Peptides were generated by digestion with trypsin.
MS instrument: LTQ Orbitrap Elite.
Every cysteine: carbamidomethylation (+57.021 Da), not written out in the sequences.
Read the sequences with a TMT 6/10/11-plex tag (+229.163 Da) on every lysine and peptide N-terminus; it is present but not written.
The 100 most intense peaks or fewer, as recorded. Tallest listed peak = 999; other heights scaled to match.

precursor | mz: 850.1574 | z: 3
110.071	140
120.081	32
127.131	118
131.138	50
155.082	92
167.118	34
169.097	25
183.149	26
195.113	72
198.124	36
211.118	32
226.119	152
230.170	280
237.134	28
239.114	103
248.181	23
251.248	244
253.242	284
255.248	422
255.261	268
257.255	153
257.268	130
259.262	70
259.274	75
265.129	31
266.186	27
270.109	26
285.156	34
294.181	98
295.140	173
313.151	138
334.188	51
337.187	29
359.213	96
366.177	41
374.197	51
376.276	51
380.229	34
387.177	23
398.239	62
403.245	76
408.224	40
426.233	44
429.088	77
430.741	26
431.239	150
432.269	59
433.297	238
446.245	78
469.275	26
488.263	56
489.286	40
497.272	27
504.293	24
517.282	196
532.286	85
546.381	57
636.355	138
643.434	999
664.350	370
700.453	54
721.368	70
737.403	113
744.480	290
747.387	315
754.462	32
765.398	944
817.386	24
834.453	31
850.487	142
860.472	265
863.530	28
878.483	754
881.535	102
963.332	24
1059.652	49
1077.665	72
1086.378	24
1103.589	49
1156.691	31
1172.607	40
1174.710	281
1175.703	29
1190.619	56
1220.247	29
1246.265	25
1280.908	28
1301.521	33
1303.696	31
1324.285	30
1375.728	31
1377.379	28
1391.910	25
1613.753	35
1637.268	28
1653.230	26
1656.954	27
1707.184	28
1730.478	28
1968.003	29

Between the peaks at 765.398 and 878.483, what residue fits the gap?
That is a gap of 113.085, so it matches leucine or isoleucine (L/I) (residue mass 113.084).

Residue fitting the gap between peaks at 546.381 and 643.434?
With a residue mass of 97.053, proline (P) matches the gap of 97.053.

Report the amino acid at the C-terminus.
It is lysine (K).

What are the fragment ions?
y1 +K 376.276
y2 +G 433.297
y3 +I 546.381
y4 +P 643.434
y5 +T 744.480
y6 +H 881.535
y8 +PV 1077.665
y9 +P 1174.710
b1 +E 359.213
b2 +S 446.245
b3 +A 517.282
b4 +F 664.350
b5 +T 765.398
b6 +I 878.483
b9 +PGA 1103.589
b10 +S 1190.619
y6-H2O 863.530
y6-H2O²⁺ 432.269
y8-H2O 1059.652
b5-H2O 747.387
b6-H2O 860.472
b10-H2O 1172.607
a3 489.286
a4 636.355
a5 737.403
a6 850.487
int PG 155.082
int PP-CO 167.118
int AP 169.097
int PP 195.113
int HT-CO 211.118
int PGA 226.119
int VH 237.134
int HT 239.114
int PPV 294.181
int PGAS 313.151
int PVH 334.188
int PGASL 426.233
int PPVH 431.239
int PGASLA 497.272
int PPVHT 532.286
imm. H 110.071
imm. F 120.081
tag ion 230.170
reporter ion 127.131
reporter ion 131.138
y9+i 1175.703

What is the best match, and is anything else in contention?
{"ESAFTIPGASLAPPVHTPIGK": "secure, 99%"}

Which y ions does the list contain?
y1, y2, y3, y4, y5, y6, y8 and y9.

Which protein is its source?
Deaminated glutathione amidase (A0A3Q2CZY5), residues 161 to 181; number of other genes with the same peptide: 1.